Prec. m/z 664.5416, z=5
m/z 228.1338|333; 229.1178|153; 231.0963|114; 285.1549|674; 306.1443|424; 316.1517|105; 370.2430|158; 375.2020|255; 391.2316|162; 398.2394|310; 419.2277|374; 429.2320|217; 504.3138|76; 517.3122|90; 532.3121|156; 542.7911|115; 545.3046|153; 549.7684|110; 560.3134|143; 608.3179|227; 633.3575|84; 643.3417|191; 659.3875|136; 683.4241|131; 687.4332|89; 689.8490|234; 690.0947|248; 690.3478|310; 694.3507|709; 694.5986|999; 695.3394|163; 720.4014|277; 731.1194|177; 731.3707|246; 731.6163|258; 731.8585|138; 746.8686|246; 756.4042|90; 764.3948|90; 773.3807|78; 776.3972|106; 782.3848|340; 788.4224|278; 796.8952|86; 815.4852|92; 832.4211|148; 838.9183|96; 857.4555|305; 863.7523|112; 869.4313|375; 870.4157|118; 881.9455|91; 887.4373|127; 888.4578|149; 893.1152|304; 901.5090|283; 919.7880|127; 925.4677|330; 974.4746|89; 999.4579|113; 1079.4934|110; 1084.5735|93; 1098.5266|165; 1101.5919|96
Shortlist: {"AVNLFPAGTNSRWEVIANYMNIHSSSGVKR": 0.99}
Theoretical neutral mass: 3317.6728 Da; Precursor error: -0.3 ppm; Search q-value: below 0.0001; Source protein: DnaJ homolog subfamily C member 2 (DNAJC2, Q99543); Residues whose order the peaks leave open: A1-N3, G8-E14, N21-I22, S25-R30
Peak annotations:
m/z 228.1338|333 n/a; 229.1178|153 n/a; 231.0963|114 n/a; 285.1549|674 b3; 306.1443|424 n/a; 316.1517|105 n/a; 370.2430|158 a4; 375.2020|255 internal NLF; 391.2316|162 n/a; 398.2394|310 b4; 419.2277|374 n/a; 429.2320|217 y8^2+; 504.3138|76 n/a; 517.3122|90 a5; 532.3121|156 n/a; 542.7911|115 y10^2+; 545.3046|153 b5; 549.7684|110 n/a; 560.3134|143 n/a; 608.3179|227 y11^2+; 633.3575|84 y6; 643.3417|191 n/a; 659.3875|136 n/a; 683.4241|131 n/a; 687.4332|89 n/a; 689.8490|234 y12^2+; 690.0947|248 n/a; 690.3478|310 y12^2+ isotope; 694.3507|709 n/a; 694.5986|999 n/a; 695.3394|163 n/a; 720.4014|277 y7; 731.1194|177 n/a; 731.3707|246 n/a; 731.6163|258 n/a; 731.8585|138 n/a; 746.8686|246 y13^2+; 756.4042|90 n/a; 764.3948|90 n/a; 773.3807|78 y14-H2O^2+; 776.3972|106 n/a; 782.3848|340 y14^2+; 788.4224|278 n/a; 796.8952|86 n/a; 815.4852|92 n/a; 832.4211|148 n/a; 838.9183|96 y15^2+; 857.4555|305 y8; 863.7523|112 n/a; 869.4313|375 y23^3+; 870.4157|118 n/a; 881.9455|91 n/a; 887.4373|127 n/a; 888.4578|149 y16^2+; 893.1152|304 y24^3+; 901.5090|283 n/a; 919.7880|127 n/a; 925.4677|330 y25^3+; 974.4746|89 y26^3+; 999.4579|113 n/a; 1079.4934|110 n/a; 1084.5735|93 y10; 1098.5266|165 n/a; 1101.5919|96 n/a
Looks chimeric with: IDSILEVVQTGR (2+, m/z 665.37): b2 229.1178, b3 316.1517, y5 560.3134, y7 788.4224, y8 901.5090

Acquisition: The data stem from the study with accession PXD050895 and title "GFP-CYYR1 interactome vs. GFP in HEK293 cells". The sample comes from Homo sapiens. Sample conditions: strain: HEK293; material: cell lysate; extract: GFP-Trap affinity pull-down. The peptides result from digestion with trypsin. Mass spectrometer Q Exactive HF-X, fragmentation HCD.